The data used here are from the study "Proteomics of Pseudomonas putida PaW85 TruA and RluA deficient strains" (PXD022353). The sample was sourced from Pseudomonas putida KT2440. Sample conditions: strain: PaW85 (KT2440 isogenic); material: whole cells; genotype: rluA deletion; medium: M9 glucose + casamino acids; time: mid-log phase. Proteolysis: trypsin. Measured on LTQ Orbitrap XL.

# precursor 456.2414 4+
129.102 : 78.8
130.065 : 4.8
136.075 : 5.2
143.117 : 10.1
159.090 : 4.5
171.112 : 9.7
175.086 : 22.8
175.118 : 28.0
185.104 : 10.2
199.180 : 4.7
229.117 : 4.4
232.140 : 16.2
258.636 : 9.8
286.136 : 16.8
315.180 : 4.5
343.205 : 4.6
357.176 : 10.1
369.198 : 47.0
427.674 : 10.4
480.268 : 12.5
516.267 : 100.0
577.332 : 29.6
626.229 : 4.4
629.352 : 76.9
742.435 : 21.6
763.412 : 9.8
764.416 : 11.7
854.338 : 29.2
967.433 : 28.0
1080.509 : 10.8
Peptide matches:
* IC[Carbamidomethyl]AEHQVELLLFHGR - 99%
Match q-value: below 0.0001
Source protein: Phosphoenolpyruvate carboxylase (ppc, Q88MR4)
Residues: 563-577
Protein's organism: Pseudomonas putida
Observed mass: 1820.936 Da
Order taken from the database: I1-E8
Fragment ions:
175.118	y1
185.104	y3^2
229.117	int. VE
232.140	y2
258.636	y4^2
315.180	y5^2
357.176	int. QVE
369.198	y3
516.267	y4
629.352	y5
742.435	y6
967.433	b8
1080.509	b9